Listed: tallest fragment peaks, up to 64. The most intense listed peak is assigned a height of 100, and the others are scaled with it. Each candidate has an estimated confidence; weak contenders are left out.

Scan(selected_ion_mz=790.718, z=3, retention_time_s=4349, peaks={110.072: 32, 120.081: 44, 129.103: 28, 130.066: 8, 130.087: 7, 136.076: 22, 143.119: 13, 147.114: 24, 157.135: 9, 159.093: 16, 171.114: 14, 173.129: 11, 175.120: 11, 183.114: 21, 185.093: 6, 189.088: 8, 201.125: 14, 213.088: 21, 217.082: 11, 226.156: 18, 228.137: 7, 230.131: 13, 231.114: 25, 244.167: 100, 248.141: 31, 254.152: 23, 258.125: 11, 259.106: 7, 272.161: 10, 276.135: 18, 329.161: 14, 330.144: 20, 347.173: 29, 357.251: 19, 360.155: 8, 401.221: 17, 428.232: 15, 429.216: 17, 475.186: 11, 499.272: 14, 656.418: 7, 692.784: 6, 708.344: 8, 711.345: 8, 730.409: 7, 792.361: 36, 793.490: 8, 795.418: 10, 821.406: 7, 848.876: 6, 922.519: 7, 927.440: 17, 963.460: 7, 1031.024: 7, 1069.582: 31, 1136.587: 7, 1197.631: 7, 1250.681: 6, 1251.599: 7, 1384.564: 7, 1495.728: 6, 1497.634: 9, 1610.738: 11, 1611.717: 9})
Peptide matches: {"QFAVAPDFDENDVEHWLLPK": "90%"}
PTMs: none
Molecular formula: C110H156N26O33
Explained intensity: 60%
Cleavages seen: 9 of 19
Precursor neutral mass: 2369.132 Da
Residues the ladder does not order: Q1-F2, V4-A5, P6-D7, F8-V13, E14-H15, W16-L17
Labelled peaks:
- y1, 147.114
- y2, 244.167
- y3, 357.251
- y5, 656.418
- y7, 922.519
- y13++, 821.406
- y15++, 927.440
- b2, 276.135
- b3, 347.173
- y1-H2O, 129.103
- y1-NH3, 130.087
- y2-H2O, 226.156
- b2-H2O, 258.125
- b2-NH3, 259.106
- b3-H2O, 329.161
- b3-NH3, 330.144
- b4-H2O, 428.232
- b4-NH3, 429.216
- b5-H2O, 499.272
- b7-H2O, 711.345
- b15-H2O++, 848.876
- a2, 248.141
- internal-AV-CO, 143.119
- internal-AV, 171.114
- internal-PD-CO, 185.093
- internal-PD, 213.088
- internal-PDF, 360.155
- internal-PDFD, 475.186
- immonium H, 110.072
- immonium F, 120.081
- immonium W, 159.093

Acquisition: Digestion protease: trypsin. The spectra were recorded with HCD fragmentation.